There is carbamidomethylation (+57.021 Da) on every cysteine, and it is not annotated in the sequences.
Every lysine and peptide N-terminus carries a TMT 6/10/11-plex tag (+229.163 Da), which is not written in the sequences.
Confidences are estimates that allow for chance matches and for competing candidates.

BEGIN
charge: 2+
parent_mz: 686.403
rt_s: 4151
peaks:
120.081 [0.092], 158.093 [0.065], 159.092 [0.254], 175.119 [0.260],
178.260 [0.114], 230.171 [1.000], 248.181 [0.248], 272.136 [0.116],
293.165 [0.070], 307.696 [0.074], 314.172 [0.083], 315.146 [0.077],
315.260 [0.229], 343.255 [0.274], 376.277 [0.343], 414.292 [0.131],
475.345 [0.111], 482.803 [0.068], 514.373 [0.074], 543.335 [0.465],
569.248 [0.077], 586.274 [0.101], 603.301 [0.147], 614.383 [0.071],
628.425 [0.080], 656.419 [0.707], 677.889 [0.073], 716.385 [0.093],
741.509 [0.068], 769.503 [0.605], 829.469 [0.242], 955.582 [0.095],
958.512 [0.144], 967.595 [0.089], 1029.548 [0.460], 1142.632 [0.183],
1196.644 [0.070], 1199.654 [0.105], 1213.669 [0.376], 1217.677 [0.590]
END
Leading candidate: LAELIWQNR 99%
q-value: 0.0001 | Precursor neutral mass: 1370.791 Da
Assignments: 158.093 (y1-NH3), 159.092 (imm W), 175.119 (y1), 230.171 (whole tag), 272.136 (y2-NH3), 314.172 (AEL internal), 315.146 (WQ internal), 315.260 (a1), 343.255 (b1), 414.292 (b2), 543.335 (b3), 586.274 (y4-NH3), 603.301 (y4), 628.425 (a4), 656.419 (b4), 677.889 (parent-NH3^2), 716.385 (y5), 741.509 (a5), 769.503 (b5), 829.469 (y6), 955.582 (b6), 958.512 (y7), 1029.548 (y8)

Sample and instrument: The sample comes from Cricetulus griseus. Experimental condition: tmt channels: CHO-K1-IgG cells, CHL-YN-IgG cells, lung tissue (triplicates); fraction: 24. Digestion of the proteins employed trypsin. Fragmentation: HCD; instrument: Orbitrap Fusion Lumos.